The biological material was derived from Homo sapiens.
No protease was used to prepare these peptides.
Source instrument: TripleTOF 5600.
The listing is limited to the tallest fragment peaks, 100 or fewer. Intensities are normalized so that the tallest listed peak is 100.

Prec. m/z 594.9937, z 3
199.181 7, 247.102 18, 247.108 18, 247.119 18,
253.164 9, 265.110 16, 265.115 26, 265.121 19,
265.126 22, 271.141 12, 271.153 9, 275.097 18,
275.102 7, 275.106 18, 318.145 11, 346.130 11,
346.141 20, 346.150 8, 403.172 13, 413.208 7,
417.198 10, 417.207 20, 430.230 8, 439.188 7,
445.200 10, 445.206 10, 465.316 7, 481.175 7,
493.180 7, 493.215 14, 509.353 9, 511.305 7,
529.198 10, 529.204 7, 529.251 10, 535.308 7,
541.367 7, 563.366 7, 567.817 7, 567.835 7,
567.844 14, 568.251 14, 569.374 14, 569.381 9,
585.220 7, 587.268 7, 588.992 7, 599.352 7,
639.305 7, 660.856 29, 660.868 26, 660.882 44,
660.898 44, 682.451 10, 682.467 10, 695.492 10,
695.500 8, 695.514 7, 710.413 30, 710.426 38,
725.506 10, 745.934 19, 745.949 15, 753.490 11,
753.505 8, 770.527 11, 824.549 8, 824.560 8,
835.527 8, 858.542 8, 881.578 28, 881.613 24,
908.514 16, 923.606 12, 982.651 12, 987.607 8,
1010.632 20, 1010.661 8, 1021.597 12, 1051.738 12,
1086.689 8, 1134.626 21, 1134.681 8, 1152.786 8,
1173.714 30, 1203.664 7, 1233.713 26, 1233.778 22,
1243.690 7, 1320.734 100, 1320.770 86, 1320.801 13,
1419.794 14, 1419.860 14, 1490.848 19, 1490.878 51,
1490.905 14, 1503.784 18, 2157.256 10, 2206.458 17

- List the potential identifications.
  EYAVSVLLRLAKEYE [high]

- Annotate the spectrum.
  y4: 568.251
y5: 639.305
y7: 908.514
y8: 1021.597
y8 2+: 511.305
y9: 1134.626
y9 2+: 567.835
y10: 1233.713
y11: 1320.770
y11 2+: 660.882
y12: 1419.794
y12 2+: 710.413
y13: 1490.848
y13 2+: 745.934
b2-H2O: 275.102
b3-H2O: 346.141
b4-H2O: 445.206
b11-H2O 2+: 599.352
a2: 265.121
p-H2O 3+: 588.992

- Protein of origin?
  Albumin (ALB, P02769, Bos taurus), residues 363 to 377.

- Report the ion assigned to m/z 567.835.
  m/z 567.835: y9 2+, the last 9 residues (LLRLAKEYE), charge 2+.

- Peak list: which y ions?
  y4, y5, y7, y8, y9, y10, y11, y12 and y13.